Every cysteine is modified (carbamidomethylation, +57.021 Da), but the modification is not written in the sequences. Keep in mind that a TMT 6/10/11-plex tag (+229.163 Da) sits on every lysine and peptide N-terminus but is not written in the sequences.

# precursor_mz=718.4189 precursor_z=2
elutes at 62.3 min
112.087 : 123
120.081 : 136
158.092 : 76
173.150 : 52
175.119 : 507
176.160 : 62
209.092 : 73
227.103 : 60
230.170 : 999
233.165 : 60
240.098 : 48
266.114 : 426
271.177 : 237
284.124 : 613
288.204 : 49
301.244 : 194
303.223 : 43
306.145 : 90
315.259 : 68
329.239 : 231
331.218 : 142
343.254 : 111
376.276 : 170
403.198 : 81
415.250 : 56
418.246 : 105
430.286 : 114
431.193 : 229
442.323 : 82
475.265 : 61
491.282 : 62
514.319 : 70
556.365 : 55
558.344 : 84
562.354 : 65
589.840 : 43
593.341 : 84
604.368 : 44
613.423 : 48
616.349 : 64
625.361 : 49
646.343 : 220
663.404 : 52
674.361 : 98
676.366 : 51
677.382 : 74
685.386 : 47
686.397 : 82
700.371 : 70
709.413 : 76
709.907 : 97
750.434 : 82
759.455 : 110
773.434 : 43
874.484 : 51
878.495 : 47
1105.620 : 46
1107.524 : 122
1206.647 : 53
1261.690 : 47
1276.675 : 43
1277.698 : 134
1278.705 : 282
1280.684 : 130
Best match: TVQQSTWK [highly likely]
Calculated mass: 1434.8237 Da | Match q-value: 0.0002 | Observed mass: 1434.823 Da
Labelled peaks: 230.170 = cleaved tag; 303.223 = a1; 331.218 = b1; 376.276 = y1; 430.286 = b2; 558.344 = b3; 562.354 = y2; 663.404 = y3; 686.397 = b4; 709.413 = precursor-18(2+); 709.907 = precursor-17(2+); 750.434 = y4; 773.434 = b5; 874.484 = b6; 878.495 = y5; 1105.620 = y7

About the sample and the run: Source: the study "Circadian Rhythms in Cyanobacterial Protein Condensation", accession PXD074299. Origin (species): Synechococcus elongatus PCC 7942 = FACHB-805. Conditions of this sample: strain: PCC 7942; time: dusk; extract: insoluble pellet fraction. Protease used: trypsin. Spectra were recorded on Orbitrap Fusion Lumos using HCD fragmentation.